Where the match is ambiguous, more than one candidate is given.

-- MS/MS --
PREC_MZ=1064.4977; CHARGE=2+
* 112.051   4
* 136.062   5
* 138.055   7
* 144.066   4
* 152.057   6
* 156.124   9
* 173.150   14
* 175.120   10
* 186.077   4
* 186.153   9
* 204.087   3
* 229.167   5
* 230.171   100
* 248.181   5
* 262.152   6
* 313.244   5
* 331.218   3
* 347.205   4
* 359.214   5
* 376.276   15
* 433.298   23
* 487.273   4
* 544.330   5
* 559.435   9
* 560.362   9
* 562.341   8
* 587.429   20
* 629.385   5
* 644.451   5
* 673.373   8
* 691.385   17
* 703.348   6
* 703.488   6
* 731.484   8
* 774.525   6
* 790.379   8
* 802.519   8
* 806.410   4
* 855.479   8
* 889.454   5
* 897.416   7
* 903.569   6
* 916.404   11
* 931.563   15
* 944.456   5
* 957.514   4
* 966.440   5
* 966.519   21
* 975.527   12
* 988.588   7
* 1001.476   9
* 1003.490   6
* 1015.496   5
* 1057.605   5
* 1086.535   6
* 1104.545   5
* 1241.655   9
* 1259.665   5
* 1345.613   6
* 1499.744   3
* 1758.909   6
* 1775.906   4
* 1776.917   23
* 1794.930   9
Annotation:
y1 +K[+229.1629]: 376.276
y2 +G: 433.298
y3 +E: 562.341
y4 +E: 691.385
y5 +D: 806.410
b1 +[+229.1629]-K[+229.1629]: 587.429
b2 +G: 644.451
b3 +S: 731.484
b4 +A: 802.519
b5 +E: 931.563
b6 +G: 988.588
y3-H2O: 544.330
y4-H2O: 673.373
b7-H3PO4: 1057.605
a1: 559.435
a3: 703.488
a4: 774.525
a5: 903.569
whole tag: 230.171
Suggested sequence: [+229.1629]-K[+229.1629]GSAEGS[+79.9663]S[+79.9663]DEEGK[+229.1629]
Assignment confidence: 99%
Modifications: a TMT 6/10/11-plex tag on the N-terminus, a TMT 6/10/11-plex tag on K1, phosphorylation on S7, phosphorylation on S8 and a TMT 6/10/11-plex tag on K13 | Formula: C73[13C]12H143N18[15N]3O37P2 | Intensity explained: 46% | Cleavages seen: 11 of 12 | Precursor neutral mass: 2126.981 Da | Order not shown by the fragments: none

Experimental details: Sample: Mus musculus. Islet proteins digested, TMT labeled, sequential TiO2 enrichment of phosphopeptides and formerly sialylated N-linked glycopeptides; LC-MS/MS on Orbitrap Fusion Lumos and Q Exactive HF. Sample conditions: strain: C57BL/6J; material: pancreatic islets.